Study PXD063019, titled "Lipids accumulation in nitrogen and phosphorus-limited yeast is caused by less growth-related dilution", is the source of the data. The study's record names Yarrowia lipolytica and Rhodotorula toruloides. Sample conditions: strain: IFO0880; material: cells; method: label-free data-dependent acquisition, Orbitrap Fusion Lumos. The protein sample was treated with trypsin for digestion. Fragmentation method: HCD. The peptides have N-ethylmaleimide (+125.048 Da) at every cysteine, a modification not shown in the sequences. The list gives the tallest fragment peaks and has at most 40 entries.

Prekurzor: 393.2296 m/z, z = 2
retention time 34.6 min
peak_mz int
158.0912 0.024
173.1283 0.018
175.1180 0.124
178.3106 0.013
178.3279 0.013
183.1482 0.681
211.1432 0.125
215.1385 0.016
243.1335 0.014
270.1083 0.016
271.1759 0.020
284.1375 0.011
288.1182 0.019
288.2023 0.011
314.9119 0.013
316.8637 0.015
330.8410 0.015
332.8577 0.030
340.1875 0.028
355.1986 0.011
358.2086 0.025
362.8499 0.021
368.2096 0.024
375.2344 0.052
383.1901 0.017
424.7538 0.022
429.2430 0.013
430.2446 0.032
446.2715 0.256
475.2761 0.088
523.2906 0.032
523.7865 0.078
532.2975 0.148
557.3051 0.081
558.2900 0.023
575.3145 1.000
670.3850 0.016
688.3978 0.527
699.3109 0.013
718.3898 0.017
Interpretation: PIEASIR
Confidence: 0.99
Modifications: none; Molecular formula: C34H60N10O11; Monoisotopic mass: 784.4443 Da; Intensity explained: 83%; Bond coverage: 6 of 6; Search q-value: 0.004; Observed mass: 784.445 Da; Peptide ends: one end was not made by the enzyme
Fragment ions:
  575.3145 y5
  183.1482 a2
  688.3978 y6
  446.2715 y4
  211.1432 b2
  175.1180 y1
  557.3051 y5-H2O
  375.2344 y3
  340.1875 b3
  358.2086 y3-NH3
  158.0912 y1-NH3
  558.2900 y5-NH3
  271.1759 y2-NH3
  288.1182 EAS internal
  270.1083 EAS-H2O internal
  215.1385 IE-CO internal
  670.3850 y6-H2O
  243.1335 IE internal
  429.2430 y4-NH3
  288.2023 y2